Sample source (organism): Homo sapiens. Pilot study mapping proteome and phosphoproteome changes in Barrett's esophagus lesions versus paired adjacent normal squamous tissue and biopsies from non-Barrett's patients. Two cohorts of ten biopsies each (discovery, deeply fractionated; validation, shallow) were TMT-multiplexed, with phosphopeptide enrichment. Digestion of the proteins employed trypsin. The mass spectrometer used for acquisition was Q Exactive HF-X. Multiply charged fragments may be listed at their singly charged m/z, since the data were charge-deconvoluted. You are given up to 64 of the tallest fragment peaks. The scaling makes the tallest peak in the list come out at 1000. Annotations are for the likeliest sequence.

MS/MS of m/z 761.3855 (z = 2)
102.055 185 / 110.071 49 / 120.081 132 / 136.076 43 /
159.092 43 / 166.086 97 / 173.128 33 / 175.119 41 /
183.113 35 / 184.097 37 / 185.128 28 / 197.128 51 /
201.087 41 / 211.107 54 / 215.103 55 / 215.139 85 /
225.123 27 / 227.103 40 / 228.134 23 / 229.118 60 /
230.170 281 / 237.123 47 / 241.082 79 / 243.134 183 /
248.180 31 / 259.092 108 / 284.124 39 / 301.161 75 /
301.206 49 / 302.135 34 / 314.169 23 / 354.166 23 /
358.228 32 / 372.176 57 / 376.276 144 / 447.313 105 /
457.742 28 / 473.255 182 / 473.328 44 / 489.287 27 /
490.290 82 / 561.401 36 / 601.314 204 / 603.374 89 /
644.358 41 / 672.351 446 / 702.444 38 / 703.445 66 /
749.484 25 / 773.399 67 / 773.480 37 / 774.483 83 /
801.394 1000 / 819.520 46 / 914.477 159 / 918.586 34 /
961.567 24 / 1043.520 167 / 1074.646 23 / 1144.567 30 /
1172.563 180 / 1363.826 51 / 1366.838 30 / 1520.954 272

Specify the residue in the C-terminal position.
F = phenylalanine.

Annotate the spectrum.
102.055 is Imm-E, 120.081 is Imm-F, 166.086 is y1, 185.128 is IA internal, 201.087 is AE internal, 215.139 is EL-CO internal, 225.123 is EL-H2O internal, 230.170 is intact tag, 237.123 is y2, 241.082 is EE-H2O internal, 243.134 is EL internal, 259.092 is EE internal, 314.169 is AEL internal, 354.166 is ELE-H2O internal, 358.228 is b2, 372.176 is ELE internal, 473.255 is b3, 601.314 is b4, 644.358 is a5, 672.351 is b5, 773.399 is a6, 801.394 is b6, 914.477 is b7, 1043.520 is b8, 1144.567 is a9, 1172.563 is b9

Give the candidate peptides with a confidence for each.
(+229.16)-GADQAELEEIAF
Reliability: very high

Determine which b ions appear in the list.
b2, b3, b4, b5, b6, b7, b8 and b9.